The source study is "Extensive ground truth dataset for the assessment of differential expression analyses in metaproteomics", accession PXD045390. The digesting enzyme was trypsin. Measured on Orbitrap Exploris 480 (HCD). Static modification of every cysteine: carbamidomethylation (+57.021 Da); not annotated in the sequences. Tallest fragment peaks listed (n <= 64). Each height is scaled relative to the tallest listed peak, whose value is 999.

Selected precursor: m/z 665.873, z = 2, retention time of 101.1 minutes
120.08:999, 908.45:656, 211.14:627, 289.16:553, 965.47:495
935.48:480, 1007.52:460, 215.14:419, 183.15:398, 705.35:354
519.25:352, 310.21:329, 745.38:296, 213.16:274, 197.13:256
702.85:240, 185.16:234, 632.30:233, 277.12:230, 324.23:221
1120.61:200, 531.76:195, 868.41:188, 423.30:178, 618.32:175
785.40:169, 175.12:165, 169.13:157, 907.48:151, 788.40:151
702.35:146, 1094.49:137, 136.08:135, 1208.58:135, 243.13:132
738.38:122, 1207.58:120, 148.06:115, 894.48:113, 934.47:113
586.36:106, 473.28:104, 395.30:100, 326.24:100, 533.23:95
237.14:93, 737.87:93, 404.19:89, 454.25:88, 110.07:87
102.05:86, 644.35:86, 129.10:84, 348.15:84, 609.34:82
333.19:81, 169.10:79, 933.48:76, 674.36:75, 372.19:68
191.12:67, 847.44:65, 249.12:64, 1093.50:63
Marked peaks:
  175.12 y1
  289.16 y2
  404.19 y3
  533.23 y4
  632.30 y5
  745.38 y6
  908.45 y7
  1007.52 y8
  1120.61 y9
  609.34 y10²⁺
  211.14 b2
  324.23 b3
  423.30 b4
  586.36 b5
  183.15 a2
  395.30 a4
  310.21 int. PIV
  473.28 int. PIVY
  102.05 E immonium
  136.08 Y immonium
Ranked matches:
  LPIVYIVEN(+0.98)NR	95%